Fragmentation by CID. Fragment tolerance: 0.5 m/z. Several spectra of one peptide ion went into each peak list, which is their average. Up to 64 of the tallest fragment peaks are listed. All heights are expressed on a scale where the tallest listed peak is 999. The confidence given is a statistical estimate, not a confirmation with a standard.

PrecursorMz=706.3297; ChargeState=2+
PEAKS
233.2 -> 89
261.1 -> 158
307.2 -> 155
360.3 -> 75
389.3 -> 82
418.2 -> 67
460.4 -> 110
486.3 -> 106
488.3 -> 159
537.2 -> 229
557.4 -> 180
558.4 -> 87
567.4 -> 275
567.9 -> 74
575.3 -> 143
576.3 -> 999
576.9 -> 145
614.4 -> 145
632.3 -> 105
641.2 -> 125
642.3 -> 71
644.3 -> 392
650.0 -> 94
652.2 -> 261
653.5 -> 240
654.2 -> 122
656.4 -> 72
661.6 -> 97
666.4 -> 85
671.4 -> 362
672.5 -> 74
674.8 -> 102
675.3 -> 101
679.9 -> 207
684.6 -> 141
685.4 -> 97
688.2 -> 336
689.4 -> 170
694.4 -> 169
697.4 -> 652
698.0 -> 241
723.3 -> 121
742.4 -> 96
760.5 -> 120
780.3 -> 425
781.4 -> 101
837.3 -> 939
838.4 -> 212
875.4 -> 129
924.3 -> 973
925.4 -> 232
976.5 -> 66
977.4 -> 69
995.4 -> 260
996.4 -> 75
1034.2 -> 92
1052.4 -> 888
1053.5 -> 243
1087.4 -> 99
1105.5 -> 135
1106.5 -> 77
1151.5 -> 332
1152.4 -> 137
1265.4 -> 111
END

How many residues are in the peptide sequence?
Its length is 14 residues.

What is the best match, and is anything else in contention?
LFVGASGGADTEC[+57.0215]K (0.99)

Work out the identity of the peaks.
307.2 -> y2; 537.2 -> y4; 652.2 -> y5; 723.3 -> y6; 780.3 -> y7; 837.3 -> y8; 924.3 -> y9; 995.4 -> y10; 1052.4 -> y11; 1151.5 -> y12; 576.3 -> y12^2+; 650.0 -> y13^2+; 261.1 -> b2; 360.3 -> b3; 488.3 -> b5; 575.3 -> b6; 632.3 -> b7; 760.5 -> b9; 875.4 -> b10; 976.5 -> b11; 1105.5 -> b12; 1265.4 -> b13; 418.2 -> y3-H2O; 977.4 -> y10-H2O; 614.4 -> b7-H2O; 671.4 -> b8-H2O; 742.4 -> b9-H2O; 1087.4 -> b12-H2O; 233.2 -> a2; 389.3 -> a4; 697.4 -> precursor-H2O^2+; 672.5 -> b8-H2O isotope; 781.4 -> y7 isotope; 838.4 -> y8 isotope; 925.4 -> y9 isotope; 996.4 -> y10 isotope; 1053.5 -> y11 isotope; 1106.5 -> b12 isotope; 1152.4 -> y12 isotope

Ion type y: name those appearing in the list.
y2, y4, y5, y6, y7, y8, y9, y10, y11, y12 and y13.

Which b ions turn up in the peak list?
b2, b3, b5, b6, b7, b9, b10, b11, b12 and b13.